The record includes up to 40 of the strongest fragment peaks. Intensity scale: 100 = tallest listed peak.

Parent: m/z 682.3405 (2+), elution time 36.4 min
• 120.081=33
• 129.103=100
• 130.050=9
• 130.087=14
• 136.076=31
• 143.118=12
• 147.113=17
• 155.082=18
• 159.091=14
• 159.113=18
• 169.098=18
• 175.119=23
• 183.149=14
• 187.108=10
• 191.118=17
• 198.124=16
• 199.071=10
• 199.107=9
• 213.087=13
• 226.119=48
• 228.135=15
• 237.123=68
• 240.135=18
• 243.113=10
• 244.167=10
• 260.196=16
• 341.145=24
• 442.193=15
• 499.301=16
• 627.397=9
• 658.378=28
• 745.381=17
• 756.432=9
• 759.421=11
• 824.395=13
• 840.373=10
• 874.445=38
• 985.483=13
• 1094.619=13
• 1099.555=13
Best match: TYPQDTPDSVIK (prob. 0.99)
Mods: none | Molecular formula: C60H94N14O22 | Precursor error: -0.2 ppm | Share of listed intensity explained: 48% | Cleavages seen: 6 of 11
Annotated peaks:
129.10,y1-H2O
130.09,y1-NH3
136.08,imm(Y)
147.11,y1
237.12,a2
260.20,y2
341.15,int PQD
442.19,int PQDT
658.38,y6
759.42,y7
874.45,y8
985.48,y9-NH3
1099.56,y10

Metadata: The sample: material: conidial surface peptides (trypsin shaving); medium: potato dextrose agar. Digested with trypsin. These spectra were measured on Q Exactive HF.